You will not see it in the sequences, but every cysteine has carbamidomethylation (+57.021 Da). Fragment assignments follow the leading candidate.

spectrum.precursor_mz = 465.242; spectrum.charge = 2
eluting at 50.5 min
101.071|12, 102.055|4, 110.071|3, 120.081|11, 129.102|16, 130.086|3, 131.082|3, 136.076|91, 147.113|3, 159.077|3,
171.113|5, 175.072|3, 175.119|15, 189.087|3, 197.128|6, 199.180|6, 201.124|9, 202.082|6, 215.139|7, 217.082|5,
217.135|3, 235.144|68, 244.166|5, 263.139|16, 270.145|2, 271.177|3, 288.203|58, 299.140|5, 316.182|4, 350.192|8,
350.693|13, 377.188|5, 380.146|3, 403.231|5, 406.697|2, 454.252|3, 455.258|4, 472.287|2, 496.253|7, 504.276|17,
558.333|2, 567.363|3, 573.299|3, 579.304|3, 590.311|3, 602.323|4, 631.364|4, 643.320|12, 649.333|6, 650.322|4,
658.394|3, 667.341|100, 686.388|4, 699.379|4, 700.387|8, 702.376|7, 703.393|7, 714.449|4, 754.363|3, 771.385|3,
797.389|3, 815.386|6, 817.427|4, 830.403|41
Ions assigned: y(1) +R 175.119; y(2) +L 288.203; y(3) +D 403.231; y(4) +T 504.276; y(5) +Y 667.341; y(6) +Y 830.403; b(2) +VY 263.139; y(2)-NH3 271.177; y(5)-H2O 649.333; y(6)-H2O++ 406.697; a(2) 235.144; int. TD-CO 189.087; int. TD 217.082; int. YTD 380.146; Y immonium 136.076
ID: VYYTDLR
Confidence in the match: very high
Lower-ranked matches: none
Formula: C43H64N10O13 | Cleavages seen: 6 of 6 | Measured neutral mass: 928.469 Da | Residues whose order the peaks leave open: none

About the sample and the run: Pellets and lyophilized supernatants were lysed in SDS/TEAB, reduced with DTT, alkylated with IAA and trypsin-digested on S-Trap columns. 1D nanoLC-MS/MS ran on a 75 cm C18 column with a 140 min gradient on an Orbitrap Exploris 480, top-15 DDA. Proteolysis was carried out with trypsin. The peptide ions were fragmented by HCD; the mass spectrometer was Orbitrap Exploris 480.